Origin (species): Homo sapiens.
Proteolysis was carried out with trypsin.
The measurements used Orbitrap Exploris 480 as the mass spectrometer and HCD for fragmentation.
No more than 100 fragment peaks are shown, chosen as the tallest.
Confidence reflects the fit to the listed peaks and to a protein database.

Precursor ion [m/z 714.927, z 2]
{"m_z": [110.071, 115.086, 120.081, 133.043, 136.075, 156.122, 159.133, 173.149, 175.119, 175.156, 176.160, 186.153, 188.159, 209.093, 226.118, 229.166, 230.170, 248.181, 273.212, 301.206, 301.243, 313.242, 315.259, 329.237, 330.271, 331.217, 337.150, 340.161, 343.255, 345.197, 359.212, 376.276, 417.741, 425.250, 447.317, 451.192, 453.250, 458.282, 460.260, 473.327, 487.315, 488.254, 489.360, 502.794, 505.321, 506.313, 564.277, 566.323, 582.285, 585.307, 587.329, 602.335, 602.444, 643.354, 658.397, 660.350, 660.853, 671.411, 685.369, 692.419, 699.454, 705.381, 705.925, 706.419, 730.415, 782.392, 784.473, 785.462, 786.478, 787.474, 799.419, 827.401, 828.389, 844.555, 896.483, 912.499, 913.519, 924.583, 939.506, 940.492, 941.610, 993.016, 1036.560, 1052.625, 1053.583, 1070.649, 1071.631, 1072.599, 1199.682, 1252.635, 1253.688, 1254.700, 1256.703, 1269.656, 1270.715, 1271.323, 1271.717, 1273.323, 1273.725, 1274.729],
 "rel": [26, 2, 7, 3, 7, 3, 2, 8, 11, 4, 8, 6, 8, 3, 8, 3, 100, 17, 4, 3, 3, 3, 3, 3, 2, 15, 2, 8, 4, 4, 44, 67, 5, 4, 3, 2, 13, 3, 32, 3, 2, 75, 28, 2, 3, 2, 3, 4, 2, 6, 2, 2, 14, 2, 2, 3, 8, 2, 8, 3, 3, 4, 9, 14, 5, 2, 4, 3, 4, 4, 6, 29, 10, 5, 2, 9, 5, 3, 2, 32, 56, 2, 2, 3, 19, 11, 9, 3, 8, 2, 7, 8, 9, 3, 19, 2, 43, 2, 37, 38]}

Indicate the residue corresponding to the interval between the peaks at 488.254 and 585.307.
The interval measures 97.053 and matches proline (P), residue mass 97.053.

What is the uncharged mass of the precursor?
Take the m/z, subtract 1.00728, multiply what remains by 2, and you get 1427.839 Da.

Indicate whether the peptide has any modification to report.
Affirmative: a TMT 6/10/11-plex tag on the N-terminus and a TMT 6/10/11-plex tag on K8.

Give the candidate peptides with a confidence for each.
(tmt)-EEPQNLIK(tmt) (highly likely)

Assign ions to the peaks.
int(PQ) 226.118, whole tag 230.170, a1 331.217, int(PQN) 340.161, b1 359.212, y1 376.276, a2 460.260, b2 488.254, y2 489.360, b3 585.307, y3 602.444, y4-NH3 699.454, p-H2O 2+ 705.925, p-NH3 2+ 706.419, a5 799.419, b5 827.401, y5 844.555, a6 912.499, y6-NH3 924.583, b6 940.492, y6 941.610, b7-NH3 1036.560, y7-H2O 1052.625, b7 1053.583, y7 1070.649